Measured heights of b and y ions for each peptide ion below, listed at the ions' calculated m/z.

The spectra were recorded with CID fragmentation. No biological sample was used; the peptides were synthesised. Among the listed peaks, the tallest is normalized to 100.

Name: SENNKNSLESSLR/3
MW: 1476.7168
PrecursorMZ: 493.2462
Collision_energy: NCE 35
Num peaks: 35
175.12 3 y1
188.12 1 y3^2
217.08 14 b2
231.64 1 y4^2
287.14 3 b5^2
288.20 4 y2
296.16 3 y5^2
331.12 1 b3
344.16 1 b6^2
352.70 6 y6^2
375.24 9 y3
387.67 11 b7^2
396.22 2 y7^2
444.21 26 b8^2
445.17 15 b4
453.24 1 y8^2
462.27 51 y4
508.74 12 b9^2
517.29 3 y9^2
552.25 6 b10^2
573.26 10 b5
574.31 9 y10^2
591.31 100 y5
595.77 1 b11^2
631.33 70 y11^2
652.31 1 b12^2
687.31 4 b6
695.85 1 y12^2
704.39 5 y6
774.34 11 b7
791.43 1 y7
887.42 7 b8
905.47 1 y8
1016.46 1 b9
1033.56 1 y9

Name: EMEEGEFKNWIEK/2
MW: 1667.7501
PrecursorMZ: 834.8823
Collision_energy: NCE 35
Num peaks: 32
261.09 2 b2
276.16 13 y2
389.24 14 y3
390.13 8 b3
409.23 3 y6^2
482.77 7 y7^2
519.18 4 b4
547.29 1 y8^2
575.32 27 y4
575.80 27 y9^2
576.20 19 b5
640.32 45 y10^2
640.77 45 b10^2
689.36 49 y5
697.31 3 b11^2
704.84 53 y11^2
705.24 53 b6
761.83 7 b12^2
770.36 92 y12^2
817.46 100 y6
852.31 7 b7
964.53 59 y7
980.40 6 b8
1093.57 10 y8
1094.45 13 b9
1150.59 62 y9
1279.63 17 y10
1280.53 22 b10
1393.61 25 b11
1408.67 10 y11
1522.65 13 b12
1539.71 1 y12

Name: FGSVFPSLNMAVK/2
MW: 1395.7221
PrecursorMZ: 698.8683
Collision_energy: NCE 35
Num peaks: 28
205.10 1 b2
246.18 1 y2
292.13 2 b3
317.22 2 y3
338.20 1 y6^2
391.20 5 b4
430.24 2 y8^2
448.26 1 y4
503.77 6 y9^2
538.27 16 b5
553.31 1 y10^2
562.30 5 y5
596.82 2 y11^2
625.33 3 y12^2
635.32 3 b6
675.39 5 y6
722.35 1 b7
762.42 4 y7
835.43 2 b8
859.47 100 y8
949.48 2 b9
1006.54 45 y9
1080.52 1 b10
1105.61 3 y10
1151.56 2 b11
1192.64 1 y11
1249.66 1 y12
1250.62 5 b12

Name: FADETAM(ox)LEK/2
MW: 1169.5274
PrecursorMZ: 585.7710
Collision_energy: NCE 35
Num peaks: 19
219.11 18 b2
276.16 4 y2
334.14 13 b3
389.24 11 y3
419.20 1 y7^2
463.18 13 b4
476.72 6 y8^2
512.24 3 y9^2
536.27 13 y4
564.23 9 b5
607.31 28 y5
635.27 4 b6
708.36 40 y6
782.30 6 b7
837.40 20 y7
895.39 6 b8
952.43 100 y8
1023.47 10 y9
1024.43 21 b9

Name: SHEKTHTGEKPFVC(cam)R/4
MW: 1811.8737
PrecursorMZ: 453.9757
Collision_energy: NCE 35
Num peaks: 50
161.42 1 b4^3
168.08 1 y2^2
175.12 4 y1
177.57 1 b3^2
195.10 13 b5^3
225.10 81 b2
240.79 3 b6^3
274.47 2 b7^3
292.15 2 b5^2
293.48 1 b8^3
312.50 2 y7^3
335.15 15 y2
336.49 8 b9^3
339.67 100 y5^2
354.14 17 b3
360.67 40 b6^2
365.19 6 y9^3
379.19 3 b10^3
403.72 8 y6^2
410.87 22 y10^3
411.20 22 b7^2
434.22 70 y3
468.24 4 y7^2
482.24 10 b4
487.25 27 y12^3
493.58 3 b13^3
496.75 34 y8^2
504.23 11 b9^2
547.28 97 y9^2
568.28 27 b10^2
575.95 3 y14^3
581.29 56 y4
583.28 7 b5
615.81 9 y10^2
616.80 9 b11^2
666.33 19 y11^2
678.34 42 y5
690.34 1 b12^2
720.34 3 b6
730.38 1 y12^2
739.87 1 b13^2
794.90 1 y13^2
806.43 2 y6
821.39 1 b7
863.43 1 y14^2
878.41 1 b8
992.50 1 y8
1007.45 2 b9
1093.55 1 y9
1135.55 1 b10

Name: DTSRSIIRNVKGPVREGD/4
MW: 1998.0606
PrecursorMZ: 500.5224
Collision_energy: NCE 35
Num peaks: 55
191.07 1 y2
217.08 1 b2
238.61 1 y4^2
274.13 1 b5^2
286.49 1 y8^3
288.14 1 y5^2
304.11 1 b3
310.51 1 b8^3
319.51 1 y9^3
320.11 1 y3
330.67 1 b6^2
336.67 19 y6^2
348.52 1 b9^3
357.52 1 y10^3
365.18 27 y7^2
381.55 1 b10^3
387.21 1 b7^2
409.56 1 y11^3
429.23 2 y8^2
443.25 16 b12^3
447.25 1 y12^3
460.22 4 b4
465.26 5 b8^2
476.21 15 y4
478.76 1 y9^2
484.95 2 y13^3
513.96 3 y14^3
522.28 10 b9^2
535.78 1 y10^2
547.25 3 b5
560.66 4 b15^3
565.99 1 y15^3
571.82 15 b10^2
575.28 19 y5
595.00 8 y16^3
603.67 1 b16^3
613.83 3 y11^2
622.68 8 b17^3
628.69 4 y17^3
635.86 100 b11^2
660.33 2 b6
664.38 7 b12^2
670.38 2 y12^2
672.33 13 y6
726.92 1 y13^2
729.35 34 y7
762.44 1 b14^2
770.43 1 y14^2
773.42 1 b7
840.49 1 b15^2
848.48 1 y15^2
857.45 1 y8
929.52 1 b8
1043.56 1 b9
1142.63 1 b10

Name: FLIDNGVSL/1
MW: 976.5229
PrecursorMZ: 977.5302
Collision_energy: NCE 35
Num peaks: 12
318.20 1 y3
374.24 3 b3
375.22 1 y4
489.27 19 y5
489.27 19 b4
603.31 19 b5
604.29 23 y6
660.34 11 b6
717.38 43 y7
759.40 74 b7
830.46 2 y8
846.44 100 b8

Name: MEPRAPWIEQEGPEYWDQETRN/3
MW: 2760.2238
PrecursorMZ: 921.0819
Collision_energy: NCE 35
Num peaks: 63
260.13 1 y4^2
261.09 1 b2
289.16 5 y2
293.14 1 b5^2
324.16 1 y5^2
358.14 1 b3
381.67 1 y6^2
390.21 21 y3
434.71 1 b7^2
474.71 1 y7^2
491.25 4 b8^2
514.24 8 b4
519.25 16 y4
555.77 5 b9^2
556.24 8 y8^2
585.28 15 b5
619.80 19 b10^2
620.77 4 y9^2
647.31 29 y5
669.29 63 y10^2
682.33 3 b6
684.32 25 b11^2
697.80 33 y11^2
712.84 38 b12^2
761.36 4 b13^2
762.32 89 y12^2
762.34 89 y6
825.88 54 b14^2
826.35 54 y13^2
868.41 22 b7
890.87 6 y14^2
907.41 14 b15^2
947.42 6 y15^2
948.42 95 y7
981.50 48 b8
1000.45 85 b16^2
1040.46 3 y16^2
1057.97 44 b17^2
1088.98 29 y17^2
1110.54 36 b9
1111.48 71 y8
1122.00 36 b18^2
1124.50 13 y18^2
1186.52 53 b19^2
1202.55 2 y19^2
1237.04 16 b20^2
1238.60 24 b10
1240.52 9 y9
1251.08 100 y20^2
1315.09 20 b21^2
1315.60 20 y21^2
1337.58 35 y10
1367.64 40 b11
1394.60 49 y11
1424.66 35 b12
1521.72 1 b13
1523.64 11 y12
1650.76 3 b14
1651.70 5 y13
1780.74 2 y14
1813.82 1 b15
1893.82 1 y15
1999.90 1 b16

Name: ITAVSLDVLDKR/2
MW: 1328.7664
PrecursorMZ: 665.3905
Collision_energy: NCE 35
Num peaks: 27
215.14 3 b2
286.18 7 b3
303.21 94 y2
373.21 1 y6^2
385.24 8 b4
418.24 10 y3
429.76 3 y7^2
472.28 3 b5
473.27 11 y8^2
522.81 19 y9^2
531.32 13 y4
558.32 64 y10^2
578.33 1 b11^2
585.36 6 b6
608.85 40 y11^2
630.39 35 y5
700.39 11 b7
745.42 45 y6
799.46 11 b8
858.50 29 y7
912.54 6 b9
945.54 100 y8
1027.57 41 b10
1044.60 16 y9
1115.64 20 y10
1155.66 1 b11
1216.69 1 y11

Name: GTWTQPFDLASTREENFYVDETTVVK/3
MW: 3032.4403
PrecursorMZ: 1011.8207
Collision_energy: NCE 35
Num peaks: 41
345.16 9 b3
345.25 9 y3
445.75 3 y8^2
446.20 51 b4
446.30 51 y4
527.28 8 y9^2
547.34 9 y5
574.26 69 b5
657.83 10 y11^2
671.31 23 b6
676.39 14 y6
722.35 7 y12^2
731.36 8 b13^2
791.41 63 y7
795.88 32 b14^2
818.38 8 b7
860.40 36 b15^2
890.48 100 y8
933.41 14 b8
958.97 61 y16^2
990.96 33 b17^2
1046.49 30 b9
1051.03 71 y18^2
1053.55 50 y9
1072.49 34 b18^2
1117.53 28 b10
1122.02 20 b19^2
1179.54 22 b20^2
1182.07 14 y20^2
1200.61 41 y10
1204.56 25 b11
1345.11 59 b23^2
1345.15 59 y23^2
1394.64 12 b24^2
1444.17 18 b25^2
1461.71 10 b13
1488.72 3 y25^2
1572.74 7 y13
1590.75 5 b14
1833.84 4 b16
1980.91 2 b17